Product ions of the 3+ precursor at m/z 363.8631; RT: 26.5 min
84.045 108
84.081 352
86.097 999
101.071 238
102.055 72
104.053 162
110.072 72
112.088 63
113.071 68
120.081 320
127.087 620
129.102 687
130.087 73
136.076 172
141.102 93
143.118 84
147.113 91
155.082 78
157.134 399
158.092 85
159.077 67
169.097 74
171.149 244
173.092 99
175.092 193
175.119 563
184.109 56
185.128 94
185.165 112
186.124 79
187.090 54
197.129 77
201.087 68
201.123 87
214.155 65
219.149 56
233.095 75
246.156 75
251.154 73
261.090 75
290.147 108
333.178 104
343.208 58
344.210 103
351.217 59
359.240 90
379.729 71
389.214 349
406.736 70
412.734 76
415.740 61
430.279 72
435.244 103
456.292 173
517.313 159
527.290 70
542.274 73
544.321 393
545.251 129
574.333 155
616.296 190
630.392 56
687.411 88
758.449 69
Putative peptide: AMEALK(+57.02)VDR
Probability correct: 60%
Close rivals: (+57.02)-AMEALKVDR [15%]; something else [25%]
Observed mass: 1088.567 Da
Peak labels (best match):
84.045 108 immonium E-H2O
84.081 352 ?
86.097 999 immonium L/I
101.071 238 ?
102.055 72 immonium E
104.053 162 immonium M
110.072 72 ?
112.088 63 immonium R-NH3
113.071 68 ?
120.081 320 ?
127.087 620 ?
129.102 687 ?
130.087 73 ?
136.076 172 ?
141.102 93 ?
143.118 84 ?
147.113 91 ?
155.082 78 ?
157.134 399 ?
158.092 85 y1-NH3
159.077 67 ?
169.097 74 ?
171.149 244 ?
173.092 99 ?
175.092 193 a2
175.119 563 y1
184.109 56 ?
185.128 94 ?
185.165 112 ?
186.124 79 ?
187.090 54 ?
197.129 77 ?
201.087 68 ?
201.123 87 ?
214.155 65 ?
219.149 56 ?
233.095 75 ?
246.156 75 ?
251.154 73 ?
261.090 75 ?
290.147 108 y2
333.178 104 ?
343.208 58 ?
344.210 103 y5(2+)
351.217 59 ?
359.240 90 ?
379.729 71 y6(2+)
389.214 349 y3
406.736 70 ?
412.734 76 ?
415.740 61 ?
430.279 72 ?
435.244 103 y7-H2O(2+)
456.292 173 ?
517.313 159 ?
527.290 70 ?
542.274 73 ?
544.321 393 ?
545.251 129 ?
574.333 155 y4
616.296 190 ?
630.392 56 ?
687.411 88 y5
758.449 69 y6

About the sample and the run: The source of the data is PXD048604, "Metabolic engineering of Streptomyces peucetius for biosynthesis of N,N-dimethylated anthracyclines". Sample from Streptomyces peucetius subsp. caesius. The sample was digested using trypsin. Spectra from Q Exactive HF, fragmentation method HCD.